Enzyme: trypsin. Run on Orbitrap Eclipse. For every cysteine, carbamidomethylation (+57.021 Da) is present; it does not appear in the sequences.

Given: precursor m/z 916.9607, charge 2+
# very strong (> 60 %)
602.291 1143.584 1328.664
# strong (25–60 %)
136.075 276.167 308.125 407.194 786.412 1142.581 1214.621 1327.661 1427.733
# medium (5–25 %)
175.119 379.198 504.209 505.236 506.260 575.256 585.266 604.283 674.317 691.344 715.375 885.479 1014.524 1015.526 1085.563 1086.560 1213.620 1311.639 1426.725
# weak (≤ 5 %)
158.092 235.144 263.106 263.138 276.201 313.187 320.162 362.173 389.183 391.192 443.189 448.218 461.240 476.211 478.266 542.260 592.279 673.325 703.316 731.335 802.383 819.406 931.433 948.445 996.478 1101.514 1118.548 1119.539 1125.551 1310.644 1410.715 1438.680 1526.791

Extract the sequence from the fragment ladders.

Given a precursor m/z of 916.9607 and a charge of 2+, the neutral mass equals 1831.907 Da.

Stepping through the y ions from the C-terminus, beginning from water plus a proton (19.018):
y1 175.119: +156.101 = R
y2 276.167: +101.048 = T
y3 391.192: +115.025 = D
y4 448.218: +57.026 = G
y5 505.236: +57.018 = G
y6 602.291: +97.055 = P
y7 715.375: +113.084 = L/I
y8 786.412: +71.037 = A
y9 885.479: +99.067 = V
y10 1014.524: +129.045 = E
y11 1085.563: +71.039 = A
y12 1142.581: +57.018 = G
y13 1213.620: +71.039 = A
y14 1327.661: +114.041 = N
y15 1426.725: +99.064 = V
Beyond the last y ion, up to the whole peptide (MH+): 406.19 = a gap, left open

Beginning at a proton (1.007), read the b ions from the N-terminus:
b? 308.125: +307.118 = a gap that could be C(+57.02) + F
b? 407.194: +99.069 = V
b? 506.260: +99.066 = V
b? 691.344: +185.084 = a gap that could be A + N, or G + Q
b? 819.406: +128.062 = a gap that could be Q, or A + G
b? 948.445: +129.039 = E
b? 1118.548: +170.103 = a gap that could be A + V, or G + L/I

Combined: [gap 307.118]VVNAGAEVALPGGDTR. These steps give only the mass of each gap. Read L as L or I.

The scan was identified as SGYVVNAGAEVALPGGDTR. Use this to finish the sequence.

SGY weighs 307.117, for the gap of 307.118.
Peptide mass: 1831.906 Da (calculated).

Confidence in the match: secure, 99%
Interpreted peaks:
175.119  y(1)
276.167  y(2)
391.192  y(3)
448.218  y(4)
505.236  y(5)
602.291  y(6)
715.375  y(7)
786.412  y(8)
885.479  y(9)
1014.524  y(10)
1085.563  y(11)
1142.581  y(12)
1213.620  y(13)
1327.661  y(14)
1426.725  y(15)
308.125  b(3)
407.194  b(4)
506.260  b(5)
691.344  b(7)
819.406  b(9)
948.445  b(10)
1118.548  b(12)
158.092  y(1)-NH3
585.266  y(6)-NH3
1125.551  y(12)-NH3
1310.644  y(14)-NH3
389.183  b(4)-H2O
674.317  b(7)-NH3
731.335  b(8)-NH3
1101.514  b(12)-NH3
379.198  a(4)
478.266  a(5)
235.144  internal-YV-CO
263.138  internal-YV
313.187  internal-VVN
320.162  internal-GYV
136.075  imm. Y
1015.526  y(10) 13C
1086.560  y(11) 13C